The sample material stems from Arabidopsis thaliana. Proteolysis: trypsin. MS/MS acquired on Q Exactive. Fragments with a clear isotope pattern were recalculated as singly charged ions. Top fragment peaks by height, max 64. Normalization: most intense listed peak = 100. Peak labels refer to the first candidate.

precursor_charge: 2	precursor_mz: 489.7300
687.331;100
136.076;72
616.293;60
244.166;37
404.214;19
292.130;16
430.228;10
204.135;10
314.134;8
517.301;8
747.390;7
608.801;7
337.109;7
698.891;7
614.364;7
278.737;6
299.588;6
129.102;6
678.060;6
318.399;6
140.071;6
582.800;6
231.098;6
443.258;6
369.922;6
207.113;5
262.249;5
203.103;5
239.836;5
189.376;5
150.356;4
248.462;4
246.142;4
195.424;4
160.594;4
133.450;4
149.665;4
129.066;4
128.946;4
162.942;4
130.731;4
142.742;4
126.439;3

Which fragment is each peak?
244.166	y2
430.228	y4
616.293	y6
687.331	y7
129.066	b2
292.130	b3
129.102	y1-H2O
136.076	Y immonium

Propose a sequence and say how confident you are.
AGYAGEDAPK (almost certain, 99%)

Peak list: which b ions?
b2 and b3.

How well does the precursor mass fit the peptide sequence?
The m/z calculates to 489.7300, so the error is 0.0 ppm.

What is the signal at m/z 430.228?
For m/z 430.228, the assignment is y4: the last 4 residues (DAPK), charge 1+.